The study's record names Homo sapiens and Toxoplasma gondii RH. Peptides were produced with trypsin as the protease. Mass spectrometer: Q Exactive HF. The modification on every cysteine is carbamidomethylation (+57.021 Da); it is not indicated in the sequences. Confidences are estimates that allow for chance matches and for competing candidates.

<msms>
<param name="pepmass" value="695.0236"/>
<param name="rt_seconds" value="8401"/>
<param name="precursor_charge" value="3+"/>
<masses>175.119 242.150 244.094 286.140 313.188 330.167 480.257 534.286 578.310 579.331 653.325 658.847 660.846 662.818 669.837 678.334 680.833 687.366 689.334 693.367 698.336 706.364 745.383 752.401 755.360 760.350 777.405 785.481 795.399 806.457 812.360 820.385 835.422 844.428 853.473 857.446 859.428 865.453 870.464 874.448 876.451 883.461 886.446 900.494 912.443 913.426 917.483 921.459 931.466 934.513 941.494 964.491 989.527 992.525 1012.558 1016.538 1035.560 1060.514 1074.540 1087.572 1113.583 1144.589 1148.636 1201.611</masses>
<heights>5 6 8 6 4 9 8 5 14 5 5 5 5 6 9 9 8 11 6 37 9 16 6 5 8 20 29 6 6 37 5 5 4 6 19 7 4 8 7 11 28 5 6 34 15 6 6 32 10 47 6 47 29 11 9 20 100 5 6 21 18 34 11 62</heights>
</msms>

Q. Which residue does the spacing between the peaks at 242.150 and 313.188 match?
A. The gap amounts to 71.038; the matching residue is alanine (A) at residue mass 71.037.

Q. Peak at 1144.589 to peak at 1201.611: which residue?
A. The step is 57.022; glycine (G) has residue mass 57.021 and matches it.

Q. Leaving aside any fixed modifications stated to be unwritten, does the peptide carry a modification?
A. No, there is none to report.

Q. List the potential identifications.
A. IQALFDGHGGPNVAQFAANR (high)

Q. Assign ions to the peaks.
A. 175.119 is y(1), 242.150 is b(2), 313.188 is b(3), 578.310 is y(5), 669.837 is y(13)++, 680.833 is b(14)-NH3++, 706.364 is y(6), 745.383 is b(7), 777.405 is y(7), 820.385 is y(16)-H2O++, 912.443 is y(18)-H2O++, 921.459 is y(18)++, 1087.572 is y(10), 1144.589 is y(11), 1201.611 is y(12)